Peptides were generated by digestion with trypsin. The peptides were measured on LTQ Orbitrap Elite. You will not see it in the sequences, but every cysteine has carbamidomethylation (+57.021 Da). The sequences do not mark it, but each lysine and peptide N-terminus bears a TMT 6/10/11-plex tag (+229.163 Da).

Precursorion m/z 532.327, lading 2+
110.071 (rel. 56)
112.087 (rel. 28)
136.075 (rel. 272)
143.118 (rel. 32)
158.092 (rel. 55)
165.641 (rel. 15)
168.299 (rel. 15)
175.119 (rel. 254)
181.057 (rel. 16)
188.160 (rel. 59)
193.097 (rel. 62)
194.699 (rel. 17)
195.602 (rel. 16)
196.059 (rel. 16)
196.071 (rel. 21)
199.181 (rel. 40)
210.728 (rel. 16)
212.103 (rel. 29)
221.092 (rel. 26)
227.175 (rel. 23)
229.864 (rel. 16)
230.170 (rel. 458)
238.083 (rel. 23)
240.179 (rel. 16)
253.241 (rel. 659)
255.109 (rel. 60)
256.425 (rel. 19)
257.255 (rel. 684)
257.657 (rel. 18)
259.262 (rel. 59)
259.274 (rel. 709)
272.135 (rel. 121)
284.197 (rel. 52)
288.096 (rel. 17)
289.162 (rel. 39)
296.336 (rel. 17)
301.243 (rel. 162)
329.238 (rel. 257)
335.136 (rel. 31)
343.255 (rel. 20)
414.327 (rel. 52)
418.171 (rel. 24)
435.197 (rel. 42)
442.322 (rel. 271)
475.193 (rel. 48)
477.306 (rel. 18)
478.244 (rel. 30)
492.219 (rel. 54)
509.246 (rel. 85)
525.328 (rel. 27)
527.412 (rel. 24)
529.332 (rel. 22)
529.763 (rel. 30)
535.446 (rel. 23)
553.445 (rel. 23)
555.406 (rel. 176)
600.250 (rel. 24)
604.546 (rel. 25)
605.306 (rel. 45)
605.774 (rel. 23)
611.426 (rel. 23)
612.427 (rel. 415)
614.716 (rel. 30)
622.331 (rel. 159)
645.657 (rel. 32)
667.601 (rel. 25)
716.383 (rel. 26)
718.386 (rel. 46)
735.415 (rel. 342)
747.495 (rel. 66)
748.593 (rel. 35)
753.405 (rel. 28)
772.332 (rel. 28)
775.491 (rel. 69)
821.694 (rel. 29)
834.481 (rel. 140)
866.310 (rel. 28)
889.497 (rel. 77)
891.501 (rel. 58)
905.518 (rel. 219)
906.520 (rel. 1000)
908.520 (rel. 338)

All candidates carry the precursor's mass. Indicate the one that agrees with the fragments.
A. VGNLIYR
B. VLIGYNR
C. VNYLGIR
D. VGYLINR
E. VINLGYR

Best fit: B
The b and y ion matches total 3 for A, 10 for B, 3 for C, 5 for D and 5 for E.

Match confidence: 99%
Peak annotations: 230.170 [cleaved tag]; 612.427 [b4]; 735.415 [y6]; 136.075 [imm(Y)]; 442.322 [b2]; 329.238 [b1]; 175.119 [y1]; 555.406 [b3]; 301.243 [a1]; 622.331 [y5]; 272.135 [y2-NH3]; 509.246 [y4]; 775.491 [b5]; 747.495 [a5]; 158.092 [y1-NH3]; 492.219 [y4-NH3]; 414.327 [a2]; 284.197 [internal-LIG]; 718.386 [y6-NH3]; 605.306 [y5-NH3]; 435.197 [y3-NH3]; 289.162 [y2]; 335.136 [internal-GYN]; 112.087 [imm(R-NH3)]; 527.412 [a3]